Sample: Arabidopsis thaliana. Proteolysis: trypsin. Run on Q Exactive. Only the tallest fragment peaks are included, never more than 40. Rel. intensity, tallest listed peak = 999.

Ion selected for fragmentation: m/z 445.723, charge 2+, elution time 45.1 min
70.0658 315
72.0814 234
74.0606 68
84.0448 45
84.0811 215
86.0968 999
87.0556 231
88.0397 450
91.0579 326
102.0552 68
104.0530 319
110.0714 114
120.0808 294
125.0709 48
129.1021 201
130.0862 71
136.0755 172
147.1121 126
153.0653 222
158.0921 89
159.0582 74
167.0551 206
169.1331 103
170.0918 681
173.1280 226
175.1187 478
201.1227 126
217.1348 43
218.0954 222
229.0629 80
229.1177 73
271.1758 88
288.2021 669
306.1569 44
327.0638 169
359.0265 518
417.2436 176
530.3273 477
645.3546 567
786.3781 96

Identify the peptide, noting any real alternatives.
NMDLEIR
Reliability: secure

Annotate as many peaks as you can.
84.0448 -> E-H2O immonium; 86.0968 -> L/I immonium; 87.0556 -> a1; 88.0397 -> D immonium; 102.0552 -> E immonium; 104.0530 -> M immonium; 158.0921 -> y1-NH3; 175.1187 -> y1; 201.1227 -> int(DL-CO); 218.0954 -> a2; 229.0629 -> b2-NH3; 229.1177 -> int(DL); 271.1758 -> y2-NH3; 288.2021 -> y2; 417.2436 -> y3; 530.3273 -> y4; 645.3546 -> y5

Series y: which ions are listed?
y1, y2, y3, y4 and y5.

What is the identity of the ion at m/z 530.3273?
What appears at m/z 530.3273 is y4, namely the last 4 residues (LEIR), charge 1+.